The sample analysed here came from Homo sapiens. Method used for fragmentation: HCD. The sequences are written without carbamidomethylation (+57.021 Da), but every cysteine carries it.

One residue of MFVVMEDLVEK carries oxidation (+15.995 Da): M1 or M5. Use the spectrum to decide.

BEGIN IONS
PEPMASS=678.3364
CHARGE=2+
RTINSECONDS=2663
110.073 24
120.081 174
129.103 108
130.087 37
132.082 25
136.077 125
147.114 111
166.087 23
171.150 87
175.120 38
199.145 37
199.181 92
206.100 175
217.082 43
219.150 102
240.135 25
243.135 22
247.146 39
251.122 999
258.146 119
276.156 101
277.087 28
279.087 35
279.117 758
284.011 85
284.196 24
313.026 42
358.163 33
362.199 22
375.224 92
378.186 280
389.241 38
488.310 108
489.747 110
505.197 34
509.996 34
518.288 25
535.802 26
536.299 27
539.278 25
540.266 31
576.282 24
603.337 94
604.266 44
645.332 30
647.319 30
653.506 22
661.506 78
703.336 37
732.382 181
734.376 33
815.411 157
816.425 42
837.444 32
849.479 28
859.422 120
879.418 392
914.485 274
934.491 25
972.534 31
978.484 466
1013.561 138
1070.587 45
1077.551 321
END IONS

Assigned site M5: MFVVM(ox)EDLVEK. What is seen for b2 at 279.117, y7 at 879.418 and y8 at 978.484 fits M5 and does not fit M1.

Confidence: almost certain
Fragment annotation: 147.114 -> y1 | 276.156 -> y2 | 375.224 -> y3 | 488.310 -> y4 | 603.337 -> y5 | 732.382 -> y6 | 879.418 -> y7 | 978.484 -> y8 | 489.747 -> y8++ | 1077.551 -> y9 | 539.278 -> y9++ | 279.117 -> b2 | 378.186 -> b3 | 129.103 -> y1-H2O | 130.087 -> y1-NH3 | 258.146 -> y2-H2O | 914.485 -> y8-CH4SO | 1013.561 -> y9-CH4SO | 251.122 -> a2 | 171.150 -> int VV-CO | 199.145 -> int VV | 219.150 -> int FV-CO | 247.146 -> int FV | 277.087 -> int M(ox)E | 358.163 -> int EDL | 505.197 -> int M(ox)EDL | 120.081 -> immonium F